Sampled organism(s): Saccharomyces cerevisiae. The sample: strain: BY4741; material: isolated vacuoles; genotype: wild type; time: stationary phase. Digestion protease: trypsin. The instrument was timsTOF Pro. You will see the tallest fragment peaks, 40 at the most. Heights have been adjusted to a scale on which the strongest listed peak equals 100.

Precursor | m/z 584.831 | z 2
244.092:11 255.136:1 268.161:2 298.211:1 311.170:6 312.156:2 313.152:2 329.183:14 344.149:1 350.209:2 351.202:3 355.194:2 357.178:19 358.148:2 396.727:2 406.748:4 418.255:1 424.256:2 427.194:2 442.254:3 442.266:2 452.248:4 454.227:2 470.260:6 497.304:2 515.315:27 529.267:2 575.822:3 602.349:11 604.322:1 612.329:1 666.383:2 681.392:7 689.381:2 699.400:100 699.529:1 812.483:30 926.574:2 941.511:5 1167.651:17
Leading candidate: GDAILPSPGLTK, probability 0.90
Modified residues: none | Formula: C52H89N13O17 | Calculated monoisotopic mass: 1167.6499 Da | Cleavages seen: 5 of 11 | Observed mass: 1167.647 Da
Peak labels: 515.32 y(5); 602.35 y(6); 699.40 y(7); 350.21 y(7)++; 812.48 y(8); 406.75 y(8)++; 244.09 b(3); 357.18 b(4); 470.26 b(5); 497.30 y(5)-H2O; 681.39 y(7)-H2O; 452.25 b(5)-H2O; 329.18 a(4); 442.27 a(5); 575.82 precursor-H2O++; 298.21 internal AIL; 355.19 internal SPGL